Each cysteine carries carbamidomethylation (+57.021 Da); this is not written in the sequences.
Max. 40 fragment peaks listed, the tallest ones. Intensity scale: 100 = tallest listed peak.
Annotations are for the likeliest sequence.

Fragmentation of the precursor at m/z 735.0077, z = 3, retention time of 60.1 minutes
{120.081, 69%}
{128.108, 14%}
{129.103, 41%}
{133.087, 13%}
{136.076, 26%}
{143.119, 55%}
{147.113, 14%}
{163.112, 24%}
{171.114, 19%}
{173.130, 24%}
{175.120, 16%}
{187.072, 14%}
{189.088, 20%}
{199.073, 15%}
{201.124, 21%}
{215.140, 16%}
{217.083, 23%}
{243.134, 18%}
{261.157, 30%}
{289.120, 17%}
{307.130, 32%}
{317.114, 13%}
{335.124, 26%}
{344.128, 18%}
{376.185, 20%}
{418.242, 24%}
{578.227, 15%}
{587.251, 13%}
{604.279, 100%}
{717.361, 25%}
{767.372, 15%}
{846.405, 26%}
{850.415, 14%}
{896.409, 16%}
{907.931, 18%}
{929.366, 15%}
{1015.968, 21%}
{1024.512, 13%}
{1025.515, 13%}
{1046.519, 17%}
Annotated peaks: y1 147.113, y2 261.157, y3 376.185, y5 604.279, y6 717.361, y7 846.405, y9 1046.519, b2 335.124, b8 929.366, y1-H2O 129.103, y5-NH3 587.251, b2-H2O 317.114, b5-H2O 578.227, a2 307.130, internal SI-CO 173.130, internal GE 187.072, internal ES-CO 189.088, internal ES-H2O 199.073, internal SI 201.124, internal IE-CO 215.140, internal ES 217.083, internal IE 243.134, internal PMD 344.128, imm F 120.081, imm Y 136.076
Proposed peptide: [Acetyl]-EYFGGFGEVESIELPMDNK
Confidence: 80%
Precursor neutral mass: 2202.001 Da

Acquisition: In terms of species, the sample is from Homo sapiens. Conditions of this sample: strain: HEK293T; material: nuclear extract; genotype: overexpression of HA-tagged ALKBH5; treatment: anti-HA affinity purification (bait HA-ALKBH5); medium: DMEM with 10% fetal bovine serum; extract: anti-HA immunoprecipitate, in-gel. The peptides result from digestion with trypsin. Data were collected with HCD fragmentation on Q Exactive.